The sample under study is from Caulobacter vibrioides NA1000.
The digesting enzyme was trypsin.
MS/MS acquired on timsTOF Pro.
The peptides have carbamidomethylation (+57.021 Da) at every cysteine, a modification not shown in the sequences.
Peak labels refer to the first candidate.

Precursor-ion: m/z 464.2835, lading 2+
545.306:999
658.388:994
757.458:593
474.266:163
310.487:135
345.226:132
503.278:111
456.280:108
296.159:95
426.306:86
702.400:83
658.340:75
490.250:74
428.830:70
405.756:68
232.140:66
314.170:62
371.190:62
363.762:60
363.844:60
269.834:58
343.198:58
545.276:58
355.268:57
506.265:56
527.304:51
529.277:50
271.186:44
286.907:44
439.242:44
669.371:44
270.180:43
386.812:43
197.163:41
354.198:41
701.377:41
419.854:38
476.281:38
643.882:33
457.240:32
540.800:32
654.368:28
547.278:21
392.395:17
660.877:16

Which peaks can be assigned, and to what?
y2+	232.140
b3+	270.180
int. LAE-H2O	296.159
int. LAE	314.170
y3+	345.226
int. AEIG	371.190
y4-NH3+	457.240
y4+	474.266
y5+	545.306
y6+	658.388
y7+	757.458

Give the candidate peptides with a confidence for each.
1. GLVLAEIGR | almost certain

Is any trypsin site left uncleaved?
Zero.

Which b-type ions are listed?
b3.